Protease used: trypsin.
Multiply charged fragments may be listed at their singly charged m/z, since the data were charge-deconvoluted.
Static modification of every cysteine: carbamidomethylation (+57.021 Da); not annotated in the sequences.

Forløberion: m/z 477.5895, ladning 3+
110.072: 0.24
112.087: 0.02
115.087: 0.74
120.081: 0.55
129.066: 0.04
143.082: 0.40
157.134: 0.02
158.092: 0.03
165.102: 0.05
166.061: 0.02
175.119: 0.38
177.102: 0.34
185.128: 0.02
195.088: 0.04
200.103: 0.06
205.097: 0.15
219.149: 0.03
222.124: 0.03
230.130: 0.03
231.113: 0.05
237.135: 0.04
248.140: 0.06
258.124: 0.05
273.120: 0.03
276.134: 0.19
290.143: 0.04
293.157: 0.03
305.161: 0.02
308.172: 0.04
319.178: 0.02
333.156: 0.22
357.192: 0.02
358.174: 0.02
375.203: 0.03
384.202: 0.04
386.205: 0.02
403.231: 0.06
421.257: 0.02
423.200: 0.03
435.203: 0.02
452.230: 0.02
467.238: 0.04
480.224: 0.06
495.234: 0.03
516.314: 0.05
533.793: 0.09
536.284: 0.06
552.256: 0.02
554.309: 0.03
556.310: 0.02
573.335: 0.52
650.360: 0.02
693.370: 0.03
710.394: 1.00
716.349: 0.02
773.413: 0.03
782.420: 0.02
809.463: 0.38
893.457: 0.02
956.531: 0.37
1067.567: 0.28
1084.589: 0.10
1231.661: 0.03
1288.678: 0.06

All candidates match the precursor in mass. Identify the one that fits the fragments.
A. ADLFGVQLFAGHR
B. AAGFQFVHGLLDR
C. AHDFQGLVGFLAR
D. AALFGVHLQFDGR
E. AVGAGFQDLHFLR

B = AAGFQFVHGLLDR.

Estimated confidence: near certain
Ions assigned: 110.072 (imm H) | 112.087 (imm R-NH3) | 115.087 (a2) | 120.081 (imm F) | 129.066 (internal AG) | 143.082 (b2) | 158.092 (y1-NH3) | 175.119 (y1) | 177.102 (internal GF-CO) | 195.088 (internal HG) | 200.103 (b3) | 205.097 (internal GF) | 237.135 (internal VH) | 248.140 (internal FQ-CO) | 273.120 (y2-NH3) | 276.134 (internal FQ) | 290.143 (y2) | 308.172 (internal HGL) | 333.156 (internal GFQ) | 375.203 (internal QFV) | 384.202 (internal FVH) | 386.205 (y3-NH3) | 403.231 (y3) | 421.257 (internal HGLL) | 423.200 (internal FQF) | 480.224 (internal GFQF) | 516.314 (y4) | 533.793 (y9-H2O 2+) | 556.310 (y5-NH3) | 573.335 (y5) | 693.370 (y6-NH3) | 710.394 (y6) | 809.463 (y7) | 956.531 (y8) | 1067.567 (y9-NH3) | 1084.589 (y9) | 1231.661 (y10) | 1288.678 (y11)